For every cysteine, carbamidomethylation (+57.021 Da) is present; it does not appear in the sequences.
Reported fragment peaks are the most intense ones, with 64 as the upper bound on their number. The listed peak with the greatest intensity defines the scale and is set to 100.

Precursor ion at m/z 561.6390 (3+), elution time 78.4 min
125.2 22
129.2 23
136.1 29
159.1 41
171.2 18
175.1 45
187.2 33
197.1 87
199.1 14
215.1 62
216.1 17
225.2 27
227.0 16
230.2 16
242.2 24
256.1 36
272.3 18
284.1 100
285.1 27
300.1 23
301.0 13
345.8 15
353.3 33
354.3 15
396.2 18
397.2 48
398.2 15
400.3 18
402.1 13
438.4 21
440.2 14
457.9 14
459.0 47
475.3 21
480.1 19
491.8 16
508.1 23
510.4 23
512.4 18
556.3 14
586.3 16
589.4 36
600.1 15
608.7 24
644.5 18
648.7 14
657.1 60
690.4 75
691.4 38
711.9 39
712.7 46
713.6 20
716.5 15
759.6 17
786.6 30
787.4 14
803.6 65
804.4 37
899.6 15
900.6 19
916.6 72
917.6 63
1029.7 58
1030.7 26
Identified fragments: y1 +R 175.1, y3 +YH 475.3, y4 +N 589.4, y5 +T 690.4, y5 2+ 345.8, y6 +L 803.6, y7 +L 916.6, y7 2+ 459.0, y8 +I 1029.7, y9 2+ +W 608.7, y10 2+ +P 657.1, y7-NH3 899.6, b2-H2O 225.2, b3-H2O 353.3, a2 215.1, immonium Y 136.1, immonium W 159.1, y5 13C 691.4, y6 13C 804.4, y8 13C 1030.7
Peptide: EIQPWILLTNYHR
Confidence in the match: secure
Formula: C79H119N21O20
Monoisotopic mass: 1681.8940 Da
Error: +0.7 ppm
Cleavages seen: 9 of 12
Source protein: AMP nucleosidase (amn, A0A2N9AXZ8)
Protein positions: 202-214
Taxon: Methylorubrum extorquens

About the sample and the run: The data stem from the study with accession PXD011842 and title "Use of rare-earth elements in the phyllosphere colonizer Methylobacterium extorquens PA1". Species: Methylorubrum extorquens PA1. The protease here was trypsin. MS instrument: Orbitrap Fusion | fragmentation: HCD. The fragment scans are low resolution (about ±0.5 m/z).